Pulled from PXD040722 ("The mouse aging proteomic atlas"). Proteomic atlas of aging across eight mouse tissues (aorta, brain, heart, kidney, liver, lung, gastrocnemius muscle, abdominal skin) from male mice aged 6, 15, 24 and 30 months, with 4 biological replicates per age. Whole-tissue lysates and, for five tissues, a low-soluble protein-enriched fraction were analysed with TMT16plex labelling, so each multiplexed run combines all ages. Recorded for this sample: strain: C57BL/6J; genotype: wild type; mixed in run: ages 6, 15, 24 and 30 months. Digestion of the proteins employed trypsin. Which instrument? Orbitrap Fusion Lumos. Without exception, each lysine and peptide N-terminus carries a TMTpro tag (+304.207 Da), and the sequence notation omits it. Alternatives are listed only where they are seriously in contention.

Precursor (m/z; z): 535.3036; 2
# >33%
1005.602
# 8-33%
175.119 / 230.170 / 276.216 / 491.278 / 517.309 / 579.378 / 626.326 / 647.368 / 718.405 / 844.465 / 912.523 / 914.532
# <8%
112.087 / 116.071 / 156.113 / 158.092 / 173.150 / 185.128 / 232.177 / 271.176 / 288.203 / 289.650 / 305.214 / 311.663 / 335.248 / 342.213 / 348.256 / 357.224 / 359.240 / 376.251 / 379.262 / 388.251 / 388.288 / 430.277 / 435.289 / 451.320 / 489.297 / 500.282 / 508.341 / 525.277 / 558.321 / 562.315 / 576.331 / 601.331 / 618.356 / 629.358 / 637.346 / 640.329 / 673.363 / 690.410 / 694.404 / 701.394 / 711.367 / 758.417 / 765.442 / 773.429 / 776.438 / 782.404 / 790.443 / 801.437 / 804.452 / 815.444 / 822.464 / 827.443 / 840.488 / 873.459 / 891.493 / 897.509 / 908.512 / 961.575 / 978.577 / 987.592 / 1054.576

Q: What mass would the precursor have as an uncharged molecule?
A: With 1.00728 as the proton mass, (m/z − 1.00728) × 2 = 1068.593 Da.

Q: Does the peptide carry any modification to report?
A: Yes, namely oxidation on M1.

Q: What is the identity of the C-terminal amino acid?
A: R = arginine.

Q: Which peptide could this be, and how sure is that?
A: {"M[Oxidation]TSAALR": "confident"}

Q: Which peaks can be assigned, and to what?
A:
112.087: immonium R-NH3
158.092: y1-NH3
175.119: y1
271.176: y2-NH3
288.203: y2
305.214: whole tag
342.213: y3-NH3
359.240: y3
430.277: y4
489.297: b2-CH4SO
500.282: y5-NH3
517.309: y5
576.331: b3-CH4SO
601.331: y6-NH3
618.356: y6
640.329: b3
647.368: b4-CH4SO
711.367: b4
718.405: b5-CH4SO
782.404: b5

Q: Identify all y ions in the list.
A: y1, y2, y3, y4, y5 and y6.

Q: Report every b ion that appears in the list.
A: b3, b4 and b5.